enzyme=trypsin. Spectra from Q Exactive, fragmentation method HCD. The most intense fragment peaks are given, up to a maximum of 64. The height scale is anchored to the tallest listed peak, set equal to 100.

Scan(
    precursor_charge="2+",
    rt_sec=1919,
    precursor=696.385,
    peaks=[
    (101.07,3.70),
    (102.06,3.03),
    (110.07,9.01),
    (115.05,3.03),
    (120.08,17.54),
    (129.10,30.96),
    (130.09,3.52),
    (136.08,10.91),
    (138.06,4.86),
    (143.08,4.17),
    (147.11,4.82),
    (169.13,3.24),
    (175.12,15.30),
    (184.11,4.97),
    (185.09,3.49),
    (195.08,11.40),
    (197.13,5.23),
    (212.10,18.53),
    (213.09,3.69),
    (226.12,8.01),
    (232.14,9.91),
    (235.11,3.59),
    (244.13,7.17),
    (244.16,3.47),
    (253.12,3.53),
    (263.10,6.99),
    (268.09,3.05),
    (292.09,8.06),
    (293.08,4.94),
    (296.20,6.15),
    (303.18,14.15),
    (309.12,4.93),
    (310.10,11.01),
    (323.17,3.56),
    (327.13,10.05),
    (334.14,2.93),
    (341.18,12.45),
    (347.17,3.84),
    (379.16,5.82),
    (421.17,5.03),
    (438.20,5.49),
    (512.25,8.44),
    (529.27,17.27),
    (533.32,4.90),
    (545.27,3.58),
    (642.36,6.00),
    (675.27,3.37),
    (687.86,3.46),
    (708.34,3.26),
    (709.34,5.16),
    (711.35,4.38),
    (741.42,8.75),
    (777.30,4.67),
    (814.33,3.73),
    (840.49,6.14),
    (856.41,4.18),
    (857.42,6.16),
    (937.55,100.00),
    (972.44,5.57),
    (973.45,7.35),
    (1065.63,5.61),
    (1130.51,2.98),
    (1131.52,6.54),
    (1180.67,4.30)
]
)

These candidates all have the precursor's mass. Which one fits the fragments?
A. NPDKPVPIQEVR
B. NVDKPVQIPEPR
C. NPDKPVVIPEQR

C
Matching the b and y ions to the spectrum gives 9 for A, 1 for B and 12 for C.

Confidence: high, 99%
Fragment matches: 937.55 y8+, 212.10 b2+, 529.27 y4+, 175.12 y1+, 303.18 y2+, 341.18 internal PDK, 195.08 b2-NH3+, 310.10 b3-NH3+, 327.13 b3+, 741.42 y6+, 512.25 y4-NH3+, 244.13 internal DK, 296.20 internal PVV, 840.49 y7+, 642.36 y5+, 1065.63 y9+, 438.20 b4-NH3+, 197.13 internal PV, 184.11 a2+, 309.12 b3-H2O+, 533.32 y9++, 1180.67 y10+, 101.07 imm(Q), 213.09 internal PD, 185.09 internal PD-CO, 169.13 internal PV-CO, 102.06 imm(E)